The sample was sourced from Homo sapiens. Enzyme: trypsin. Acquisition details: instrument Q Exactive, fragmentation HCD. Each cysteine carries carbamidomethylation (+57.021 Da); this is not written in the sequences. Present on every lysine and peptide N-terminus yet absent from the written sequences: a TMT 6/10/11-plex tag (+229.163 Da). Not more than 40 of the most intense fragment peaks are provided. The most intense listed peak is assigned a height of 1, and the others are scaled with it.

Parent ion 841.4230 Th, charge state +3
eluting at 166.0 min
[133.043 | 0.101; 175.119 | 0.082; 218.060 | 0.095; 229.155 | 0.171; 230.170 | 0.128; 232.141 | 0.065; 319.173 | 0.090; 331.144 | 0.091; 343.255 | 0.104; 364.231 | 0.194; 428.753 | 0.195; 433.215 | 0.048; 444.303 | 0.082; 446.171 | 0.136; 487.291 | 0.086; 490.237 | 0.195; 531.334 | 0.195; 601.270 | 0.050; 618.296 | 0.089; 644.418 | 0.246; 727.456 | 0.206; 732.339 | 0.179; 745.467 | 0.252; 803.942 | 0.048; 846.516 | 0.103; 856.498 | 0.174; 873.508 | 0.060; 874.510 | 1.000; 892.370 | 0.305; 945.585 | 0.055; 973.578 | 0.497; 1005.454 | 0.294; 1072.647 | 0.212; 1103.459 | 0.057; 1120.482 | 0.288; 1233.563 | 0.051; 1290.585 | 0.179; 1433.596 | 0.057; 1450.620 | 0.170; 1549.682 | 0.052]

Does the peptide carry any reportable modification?
No modifications to list.

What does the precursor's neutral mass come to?
It is 2521.247 Da, since (m/z − 1.00728) × 3 gives that value.

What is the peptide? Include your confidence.
ITSLTEVVCGLDLCNQGNSGR (99%)

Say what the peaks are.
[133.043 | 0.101 [imm. C(cam)]; 175.119 | 0.082 [y1+]; 218.060 | 0.095 [CG internal]; 229.155 | 0.171 [unknown]; 230.170 | 0.128 [intact tag]; 232.141 | 0.065 [y2+]; 319.173 | 0.090 [y3+]; 331.144 | 0.091 [CGL internal]; 343.255 | 0.104 [b1+]; 364.231 | 0.194 [unknown]; 428.753 | 0.195 [unknown]; 433.215 | 0.048 [y4+]; 444.303 | 0.082 [b2+]; 446.171 | 0.136 [CGLD internal]; 487.291 | 0.086 [unknown]; 490.237 | 0.195 [y5+]; 531.334 | 0.195 [b3+]; 601.270 | 0.050 [y6-NH3+]; 618.296 | 0.089 [y6+]; 644.418 | 0.246 [b4+]; 727.456 | 0.206 [b5-H2O+]; 732.339 | 0.179 [y7+]; 745.467 | 0.252 [b5+]; 803.942 | 0.048 [unknown]; 846.516 | 0.103 [a6+]; 856.498 | 0.174 [b6-H2O+]; 873.508 | 0.060 [unknown]; 874.510 | 1.000 [b6+]; 892.370 | 0.305 [y8+]; 945.585 | 0.055 [a7+]; 973.578 | 0.497 [b7+]; 1005.454 | 0.294 [y9+]; 1072.647 | 0.212 [b8+]; 1103.459 | 0.057 [y10-NH3+]; 1120.482 | 0.288 [y10+]; 1233.563 | 0.051 [y11+]; 1290.585 | 0.179 [y12+]; 1433.596 | 0.057 [y13-NH3+]; 1450.620 | 0.170 [y13+]; 1549.682 | 0.052 [y14+]]

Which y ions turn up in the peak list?
y1, y2, y3, y4, y5, y6, y7, y8, y9, y10, y11, y12, y13 and y14.

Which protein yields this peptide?
Urokinase plasminogen activator surface receptor (PLAUR, Q03405), residues 85 to 105.

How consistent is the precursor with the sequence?
+0.2 ppm, based on a calculated m/z of 841.4229.

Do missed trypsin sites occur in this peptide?
None.